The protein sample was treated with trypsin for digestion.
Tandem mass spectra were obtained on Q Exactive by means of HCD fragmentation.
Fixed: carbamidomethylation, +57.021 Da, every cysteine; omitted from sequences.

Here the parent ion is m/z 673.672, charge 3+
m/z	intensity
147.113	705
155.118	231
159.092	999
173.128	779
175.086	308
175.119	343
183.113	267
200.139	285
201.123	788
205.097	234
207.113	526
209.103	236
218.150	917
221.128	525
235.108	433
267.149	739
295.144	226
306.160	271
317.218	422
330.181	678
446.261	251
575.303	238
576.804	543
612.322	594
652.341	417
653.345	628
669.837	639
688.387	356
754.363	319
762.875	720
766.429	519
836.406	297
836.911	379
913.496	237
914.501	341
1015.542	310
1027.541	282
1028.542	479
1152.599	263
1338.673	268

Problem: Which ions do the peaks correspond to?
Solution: 147.11 is y1 +K, 218.15 is y2 +A, 317.22 is y3 +V, 446.26 is y4 +E, 575.30 is y5 +E, 688.39 is y6 +L, 1015.54 is y9 +NNV, 1152.60 is y10 +H, 576.80 is y10++, 612.32 is y11++ +A, 1338.67 is y12 +N[Deamidated], 669.84 is y12++, 762.88 is y13++ +W, 836.41 is y14++ +F, 201.12 is b2 +LS, 200.14 is y2-H2O, 754.36 is y13-NH3++, 183.11 is b2-H2O, 330.18 is b3-H2O, 173.13 is a2, 207.11 is int(SF-CO), 209.10 is int(AH), 235.11 is int(SF), 267.15 is int(FF-CO), 295.14 is int(FF), 159.09 is imm W, 836.91 is y14++ M+1

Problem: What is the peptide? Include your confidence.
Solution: LSFFWN[Deamidated]AHNNVLEEVAK [99%]